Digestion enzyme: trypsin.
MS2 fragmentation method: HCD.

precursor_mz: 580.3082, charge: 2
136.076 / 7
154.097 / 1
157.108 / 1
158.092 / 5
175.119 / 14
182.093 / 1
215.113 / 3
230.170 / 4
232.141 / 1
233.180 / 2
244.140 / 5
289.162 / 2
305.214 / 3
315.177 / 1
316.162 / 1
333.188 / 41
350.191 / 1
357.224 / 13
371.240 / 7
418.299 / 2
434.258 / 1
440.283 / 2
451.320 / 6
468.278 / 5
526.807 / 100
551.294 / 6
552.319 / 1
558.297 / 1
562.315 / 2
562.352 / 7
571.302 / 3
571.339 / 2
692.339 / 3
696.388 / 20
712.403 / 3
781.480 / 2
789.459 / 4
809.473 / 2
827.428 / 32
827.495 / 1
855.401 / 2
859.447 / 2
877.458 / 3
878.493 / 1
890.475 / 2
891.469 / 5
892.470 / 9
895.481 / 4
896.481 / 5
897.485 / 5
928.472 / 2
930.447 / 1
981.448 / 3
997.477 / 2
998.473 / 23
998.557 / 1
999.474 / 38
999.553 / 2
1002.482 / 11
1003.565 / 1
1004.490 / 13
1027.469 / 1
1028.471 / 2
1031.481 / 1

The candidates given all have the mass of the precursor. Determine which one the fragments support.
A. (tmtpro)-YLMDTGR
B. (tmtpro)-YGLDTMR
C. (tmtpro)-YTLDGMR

Which one? A, (tmtpro)-YLMDTGR. The counts of b and y ions that match are 8 for A, 3 for B and 3 for C.

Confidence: probable
Fragment matches:
333.19 → y3
827.43 → b4
175.12 → y1
136.08 → immonium Y
158.09 → y1-NH3
468.28 → b1
215.11 → y2-NH3
571.30 → precursor-H2O^2+
712.40 → b3
305.21 → whole tag
692.34 → y6
928.47 → b5
440.28 → a1
316.16 → y3-NH3
315.18 → y3-H2O
232.14 → y2
157.11 → y1-H2O